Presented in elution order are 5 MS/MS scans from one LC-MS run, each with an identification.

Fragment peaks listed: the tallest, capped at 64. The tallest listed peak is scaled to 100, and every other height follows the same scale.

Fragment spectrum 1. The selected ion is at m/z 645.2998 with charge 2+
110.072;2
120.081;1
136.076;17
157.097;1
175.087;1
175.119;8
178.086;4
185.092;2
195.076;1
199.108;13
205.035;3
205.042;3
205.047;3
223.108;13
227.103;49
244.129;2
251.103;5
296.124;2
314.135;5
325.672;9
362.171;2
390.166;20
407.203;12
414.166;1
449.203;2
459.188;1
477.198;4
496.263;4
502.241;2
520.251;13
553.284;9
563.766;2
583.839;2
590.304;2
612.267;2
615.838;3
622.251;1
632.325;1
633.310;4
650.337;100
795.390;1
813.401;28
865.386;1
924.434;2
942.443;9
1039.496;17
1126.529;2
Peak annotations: imm H at 110.072; imm Y at 136.076; internal-SP-CO at 157.097; y1 at 175.119; internal-SP at 185.092; internal-PE-CO at 199.108; a2 at 223.108; internal-PE at 227.103; b2 at 251.103; internal-SPE-H2O at 296.124; internal-SPE at 314.135; y6(2+) at 325.672; internal-PEY at 390.166; y7(2+) at 407.203; a4 at 449.203; b4-H2O at 459.188; b4 at 477.198; y4 at 496.263; y9(2+) at 520.251; y5 at 553.284; y10(2+) at 563.766; b5-H2O at 622.251; y6-H2O at 632.325; y6-NH3 at 633.310; y6 at 650.337; y7-H2O at 795.390; y7 at 813.401; y8-H2O at 924.434; y8 at 942.443; y9 at 1039.496; y10 at 1126.529
Putative peptide: YSPEYPGPSHR
Conf.: 0.99

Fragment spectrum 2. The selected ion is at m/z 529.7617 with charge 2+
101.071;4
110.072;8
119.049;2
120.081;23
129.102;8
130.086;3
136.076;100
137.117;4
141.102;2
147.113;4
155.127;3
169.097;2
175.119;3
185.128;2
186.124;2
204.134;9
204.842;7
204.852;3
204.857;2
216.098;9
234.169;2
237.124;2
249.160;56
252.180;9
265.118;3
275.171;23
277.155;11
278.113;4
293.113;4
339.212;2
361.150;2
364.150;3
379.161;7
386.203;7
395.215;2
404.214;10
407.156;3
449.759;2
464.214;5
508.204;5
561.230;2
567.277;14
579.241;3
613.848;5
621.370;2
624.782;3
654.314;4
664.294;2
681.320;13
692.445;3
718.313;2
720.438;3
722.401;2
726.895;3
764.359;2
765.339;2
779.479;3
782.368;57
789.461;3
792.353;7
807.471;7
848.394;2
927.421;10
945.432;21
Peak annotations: y1-H2O at 129.102; y1-NH3 at 130.086; imm Y at 136.076; y1 at 147.113; y2-H2O at 186.124; y2 at 204.134; internal-TN at 216.098; internal-YT-CO at 237.124; a2 at 249.160; internal-YT at 265.118; y3 at 275.171; b2 at 277.155; internal-NY at 278.113; internal-YE at 293.113; internal-YTN-H2O at 361.150; internal-YEA at 364.150; internal-YTN at 379.161; y4-H2O at 386.203; y4 at 404.214; internal-NYE at 407.156; y8-H2O(2+) at 464.214; internal-TNYE at 508.204; y5 at 567.277; y6-NH3 at 664.294; y6 at 681.320; y7-H2O at 764.359; y7-NH3 at 765.339; y7 at 782.368; y8-H2O at 927.421; y8 at 945.432
Putative peptide: IYTNYEAGK
Conf.: 0.99

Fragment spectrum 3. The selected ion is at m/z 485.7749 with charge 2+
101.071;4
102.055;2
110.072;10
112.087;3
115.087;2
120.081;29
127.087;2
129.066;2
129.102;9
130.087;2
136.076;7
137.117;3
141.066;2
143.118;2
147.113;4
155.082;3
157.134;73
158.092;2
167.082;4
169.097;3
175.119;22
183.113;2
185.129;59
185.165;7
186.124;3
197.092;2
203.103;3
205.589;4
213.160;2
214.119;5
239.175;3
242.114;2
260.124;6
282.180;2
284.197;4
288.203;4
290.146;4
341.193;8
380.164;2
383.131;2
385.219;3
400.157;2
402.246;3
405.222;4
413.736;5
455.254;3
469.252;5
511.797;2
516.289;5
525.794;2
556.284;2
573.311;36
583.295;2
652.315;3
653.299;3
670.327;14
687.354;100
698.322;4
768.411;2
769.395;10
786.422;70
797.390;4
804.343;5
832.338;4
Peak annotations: imm R-NH3 at 112.087; a2 at 157.134; y1-NH3 at 158.092; y1 at 175.119; b2 at 185.129; internal-LV-CO at 185.165; internal-VN-CO at 186.124; internal-LV at 213.160; internal-VN at 214.119; b3 at 284.197; y2 at 288.203; y3-NH3 at 385.219; internal-NGNN at 400.157; y3 at 402.246; y4 at 516.289; y5-NH3 at 556.284; y5 at 573.311; y6-NH3 at 670.327; y6 at 687.354; y7-NH3 at 769.395; y7 at 786.422
Putative peptide: ALVNGNNIR
Conf.: 0.99

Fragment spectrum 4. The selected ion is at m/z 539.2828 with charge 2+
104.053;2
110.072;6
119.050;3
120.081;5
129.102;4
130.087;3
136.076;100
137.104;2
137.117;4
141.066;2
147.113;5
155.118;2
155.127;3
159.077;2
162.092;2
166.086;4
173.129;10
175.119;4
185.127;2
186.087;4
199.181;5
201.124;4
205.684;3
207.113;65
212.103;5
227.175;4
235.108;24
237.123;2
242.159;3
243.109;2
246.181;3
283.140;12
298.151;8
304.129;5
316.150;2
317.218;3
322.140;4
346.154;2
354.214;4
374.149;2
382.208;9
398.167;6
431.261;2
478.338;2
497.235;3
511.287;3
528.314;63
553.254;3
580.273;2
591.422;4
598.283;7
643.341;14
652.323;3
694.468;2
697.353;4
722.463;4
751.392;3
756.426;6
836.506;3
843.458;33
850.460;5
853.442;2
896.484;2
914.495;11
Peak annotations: y1-H2O at 129.102; y1-NH3 at 130.087; imm Y at 136.076; internal-AS-H2O at 141.066; y1 at 147.113; internal-AS at 159.077; internal-SL-CO at 173.129; internal-NA at 186.087; internal-SL at 201.124; a2 at 207.113; internal-PN at 212.103; b2 at 235.108; y2 at 246.181; internal-PNA at 283.140; b3-H2O at 304.129; internal-SLD at 316.150; y3 at 317.218; b3 at 322.140; internal-PNAV at 382.208; internal-DPNA at 398.167; y4 at 431.261; y5-NH3 at 511.287; y5 at 528.314; y6 at 643.341; y7 at 756.426; y8 at 843.458; y9-H2O at 896.484; y9 at 914.495
Putative peptide: YASLDPNAVK
Conf.: 0.99

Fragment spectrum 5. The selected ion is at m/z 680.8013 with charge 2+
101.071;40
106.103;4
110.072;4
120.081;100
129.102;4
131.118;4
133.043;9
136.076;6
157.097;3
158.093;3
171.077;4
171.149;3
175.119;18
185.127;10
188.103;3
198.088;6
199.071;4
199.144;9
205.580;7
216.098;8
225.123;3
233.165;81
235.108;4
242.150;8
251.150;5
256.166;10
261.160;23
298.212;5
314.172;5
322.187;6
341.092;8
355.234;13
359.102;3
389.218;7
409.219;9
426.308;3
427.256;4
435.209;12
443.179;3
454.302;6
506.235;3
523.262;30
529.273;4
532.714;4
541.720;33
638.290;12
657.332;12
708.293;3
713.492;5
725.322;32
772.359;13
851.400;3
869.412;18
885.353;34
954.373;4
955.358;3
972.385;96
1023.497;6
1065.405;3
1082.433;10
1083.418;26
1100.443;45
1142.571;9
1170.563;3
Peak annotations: imm Q at 101.071; imm F at 120.081; imm C(cam) at 133.043; y1-NH3 at 158.093; y1 at 175.119; internal-QS-CO at 188.103; internal-QS-H2O at 198.088; internal-QS at 216.098; a2 at 233.165; internal-SF at 235.108; internal-LQ at 242.150; b2 at 261.160; y2 at 322.187; b3 at 389.218; y3 at 409.219; y7(2+) at 443.179; y4-NH3 at 506.235; y4 at 523.262; y9-H2O(2+) at 541.720; y5 at 638.290; y6-NH3 at 708.293; y6 at 725.322; y7 at 885.353; y8-H2O at 954.373; y8-NH3 at 955.358; y8 at 972.385; y9-H2O at 1082.433; y9-NH3 at 1083.418; y9 at 1100.443
Putative peptide: FLQSC[Carbamidomethyl]SDNSFR
Conf.: 0.99

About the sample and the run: The sample originates from Homo sapiens. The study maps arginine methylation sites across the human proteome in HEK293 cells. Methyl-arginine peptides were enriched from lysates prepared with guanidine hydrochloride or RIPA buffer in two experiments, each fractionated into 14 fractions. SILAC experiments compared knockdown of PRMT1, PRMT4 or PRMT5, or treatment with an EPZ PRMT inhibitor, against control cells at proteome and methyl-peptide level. The sample: strain: HEK293; material: cells; method: SILAC labelling; fraction: 14. Fragmentation type: HCD.